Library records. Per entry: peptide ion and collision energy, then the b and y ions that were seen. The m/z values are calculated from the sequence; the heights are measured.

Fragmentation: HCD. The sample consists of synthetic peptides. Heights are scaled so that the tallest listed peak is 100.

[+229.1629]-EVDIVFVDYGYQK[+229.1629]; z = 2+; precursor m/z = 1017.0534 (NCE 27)
[359.213 28] b1, [376.276 27] y1, [458.281 25] b2, [504.334 18] y2
[573.308 100] b3, [667.398 9] y3, [686.392 54] b4, [724.419 23] y4
[785.461 67] b5, [887.482 82] y5, [932.529 37] b6, [1002.509 51] y6
[1031.597 34] b7, [1101.578 22] y7, [1146.624 49] b8, [1248.646 40] y8
[1309.688 11] b9, [1347.715 23] y9, [1460.799 20] y10, [1575.826 8] y11

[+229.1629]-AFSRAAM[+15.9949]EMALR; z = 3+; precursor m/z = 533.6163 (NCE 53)
[175.119 100] y1, [288.203 9] y2, [301.207 56] b1, [346.208 17] b4++
[359.240 18] y3, [381.727 5] b5++, [417.245 13] b6++, [448.276 37] b2
[490.281 10] y4, [535.308 20] b3, [555.284 1] b8++, [619.323 6] y5
[908.433 4] y8

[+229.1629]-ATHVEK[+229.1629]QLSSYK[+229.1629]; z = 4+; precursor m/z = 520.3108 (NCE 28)
[270.161 30] b3++, [313.689 2] y3++, [319.695 16] b4++, [357.205 2] y4++
[375.566 23] b6+++, [376.276 31] y1, [384.216 20] b5++, [402.255 6] b2
[413.747 1] y5++, [418.252 100] b7+++, [455.947 82] b8+++, [484.957 41] b9+++
[513.976 25] y9+++, [539.314 50] b3, [559.663 3] y10+++, [562.845 12] b6++
[568.322 3] b11+++, [626.371 36] y3, [626.874 10] b7++, [638.382 1] b4
[656.405 21] y7++, [683.416 6] b8++, [713.403 62] y4, [720.927 35] y8++
[726.932 4] b9++, [770.461 12] y9++, [826.487 10] y5, [954.546 2] y6

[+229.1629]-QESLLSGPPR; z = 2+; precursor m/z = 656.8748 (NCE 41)
[175.119 28] y1, [272.172 10] y2, [358.229 46] b1, [369.224 27] y3
[370.227 3] y7++, [426.246 26] y4, [487.271 40] b2, [513.278 19] y5
[574.303 81] b3, [626.362 15] y6, [687.387 100] b4, [739.446 11] y7
[800.472 40] b5, [826.478 40] y8, [887.504 26] b6, [944.525 38] b7
[955.521 28] y9, [1041.578 1] b8

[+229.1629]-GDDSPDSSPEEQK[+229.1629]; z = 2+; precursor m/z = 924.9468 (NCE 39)
[287.192 7] b1, [376.276 27] y1, [402.219 37] b2, [504.334 18] y2
[517.246 100] b3, [604.278 21] b4, [633.377 12] y3, [762.419 4] y4
[816.357 36] b6, [859.472 28] y5, [903.389 8] b7, [946.504 4] y6
[990.421 9] b8, [1033.536 10] y7, [1216.517 3] b10, [1245.616 5] y9
[1332.648 4] y10

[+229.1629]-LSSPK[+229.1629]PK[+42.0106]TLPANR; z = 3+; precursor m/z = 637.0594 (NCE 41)
[175.119 100] y1, [343.254 42] b1, [430.286 44] b2, [457.252 47] y4
[486.318 79] b5++, [517.318 32] b3, [570.336 15] y5, [619.897 29] b7++
[648.404 26] y9++, [670.421 48] b8++, [671.383 19] y6, [696.930 37] y10++
[726.963 20] b9++, [740.446 15] y11++, [783.962 20] y12++, [841.489 9] y7
[868.030 10] b12++, [938.542 67] y8, [1392.852 7] y10

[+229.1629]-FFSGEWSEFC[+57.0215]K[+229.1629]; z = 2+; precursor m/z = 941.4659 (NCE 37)
[376.276 79] y1, [377.239 100] b1, [524.307 52] b2, [536.306 58] y2
[611.339 32] b3, [668.361 26] b4, [683.375 55] y3, [797.403 79] b5
[812.417 26] y4, [899.449 51] y5, [983.482 26] b6, [1070.514 22] b7
[1085.529 34] y6, [1199.557 30] b8, [1214.571 6] y7, [1271.593 19] y8
[1346.625 12] b9, [1358.625 20] y9, [1505.693 22] y10, [1506.656 15] b10

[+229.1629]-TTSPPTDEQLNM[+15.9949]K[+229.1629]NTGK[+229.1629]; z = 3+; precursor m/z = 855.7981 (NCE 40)
[331.218 45] b1, [376.276 15] y1, [432.266 52] b2, [433.297 35] y2
[503.326 15] y5++, [519.298 100] b3, [534.345 19] y3, [576.844 2] y6++
[616.350 3] b4, [633.866 2] y7++, [648.388 30] y4, [814.451 11] b6
[818.958 2] y10++, [926.996 1] y12++, [929.478 39] b7, [959.503 1] b13++
[975.522 3] y13++, [1005.646 11] y5, [1016.525 3] b14++, [1024.048 4] y14++
[1058.520 16] b8, [1095.559 2] b16++, [1186.579 15] b9, [1299.663 6] b10
[1413.706 5] b11

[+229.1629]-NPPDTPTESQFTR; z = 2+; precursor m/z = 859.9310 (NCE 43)
[175.119 59] y1, [276.167 12] y2, [344.213 100] b1, [423.235 11] y3
[441.266 14] b2, [483.238 2] y8++, [551.294 6] y4, [591.275 8] y10++
[638.326 32] y5, [653.346 35] b4, [754.393 15] b5, [767.368 8] y6
[868.416 9] y7, [965.469 21] y8, [1066.516 15] y9, [1181.543 4] y10
[1278.596 5] y11, [1375.649 3] y12

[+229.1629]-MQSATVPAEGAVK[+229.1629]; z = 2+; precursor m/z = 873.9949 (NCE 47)
[361.211 100] b1, [376.276 78] y1, [475.344 29] y2, [489.269 82] b2
[546.381 8] y3, [576.301 83] b3, [603.403 23] y4, [647.338 90] b4
[732.445 8] y5, [748.386 61] b5, [847.455 10] b6, [900.535 21] y7

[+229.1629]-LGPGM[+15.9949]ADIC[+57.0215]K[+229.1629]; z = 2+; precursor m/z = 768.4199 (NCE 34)
[343.254 100] b1, [376.276 36] y1, [400.276 64] b2, [497.328 2] b3
[536.306 50] y2, [554.350 11] b4, [568.786 3] y8++, [597.296 10] y9++
[649.390 93] y3, [701.385 56] b5, [764.417 27] y4, [772.422 4] b6
[835.455 33] y5, [887.449 24] b7, [982.490 1] y6, [1000.534 7] b8
[1039.511 4] y7, [1136.564 12] y8, [1160.564 3] b9, [1193.586 25] y9

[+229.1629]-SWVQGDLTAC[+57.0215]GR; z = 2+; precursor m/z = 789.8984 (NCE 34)
[175.119 51] y1, [317.202 66] b1, [503.282 52] b2, [602.350 52] b3
[677.340 100] y6, [730.409 31] b4, [849.388 29] y8, [902.457 80] b6
[977.447 44] y9, [1015.541 22] b7, [1076.515 36] y10, [1116.589 15] b8
[1187.626 13] b9, [1262.595 40] y11, [1404.678 14] b11

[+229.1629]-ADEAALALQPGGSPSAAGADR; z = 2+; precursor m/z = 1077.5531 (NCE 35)
[175.119 33] y1, [290.146 2] y2, [301.207 13] b1, [361.183 2] y3
[416.234 50] b2, [418.204 6] y4, [489.242 6] y5, [545.277 34] b3
[560.279 5] y6, [616.314 41] b4, [647.311 2] y7, [687.351 73] b5
[744.363 17] y8, [800.435 63] b6, [831.396 5] y9, [871.472 75] b7
[888.417 5] y10, [945.438 8] y11, [984.556 38] b8, [1042.491 100] y12
[1112.615 36] b9, [1170.550 19] y13, [1283.634 26] y14, [1354.671 30] y15
[1410.743 2] b13, [1467.755 16] y16, [1538.792 12] y17, [1609.829 10] y18
[1738.872 13] y19, [1853.899 4] y20, [1979.987 3] b20